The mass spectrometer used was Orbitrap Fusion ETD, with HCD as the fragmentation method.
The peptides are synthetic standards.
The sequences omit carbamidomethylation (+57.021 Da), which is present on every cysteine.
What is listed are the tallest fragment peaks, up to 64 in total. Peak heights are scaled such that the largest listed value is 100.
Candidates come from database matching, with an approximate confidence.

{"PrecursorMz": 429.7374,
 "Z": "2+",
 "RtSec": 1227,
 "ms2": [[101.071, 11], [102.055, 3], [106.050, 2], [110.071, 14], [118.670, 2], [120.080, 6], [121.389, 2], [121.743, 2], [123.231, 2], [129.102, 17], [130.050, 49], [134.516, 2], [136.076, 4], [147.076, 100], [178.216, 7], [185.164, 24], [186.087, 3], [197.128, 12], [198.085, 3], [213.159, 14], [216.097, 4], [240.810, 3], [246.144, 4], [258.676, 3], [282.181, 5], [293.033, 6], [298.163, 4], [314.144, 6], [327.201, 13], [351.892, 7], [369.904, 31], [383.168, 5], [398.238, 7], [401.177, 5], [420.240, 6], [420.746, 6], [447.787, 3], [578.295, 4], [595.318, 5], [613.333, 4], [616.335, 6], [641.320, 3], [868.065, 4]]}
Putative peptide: LVNAQSVQ, high, 99%
Modified residues: none
Calculated mass: 857.4607 Da
Precursor mass error: -0.5 ppm
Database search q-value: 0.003
Precursor neutral mass: 857.460 Da
Annotated peaks:
101.07: immonium Q
130.05: y1-NH3
147.08: y1
185.16: a2
186.09: int(NA)
198.09: int(QS-H2O)
213.16: b2
216.10: int(QS)
246.14: y2
314.14: int(NAQ)
327.20: b3
398.24: b4
401.18: int(NAQS)
595.32: b6-H2O
613.33: b6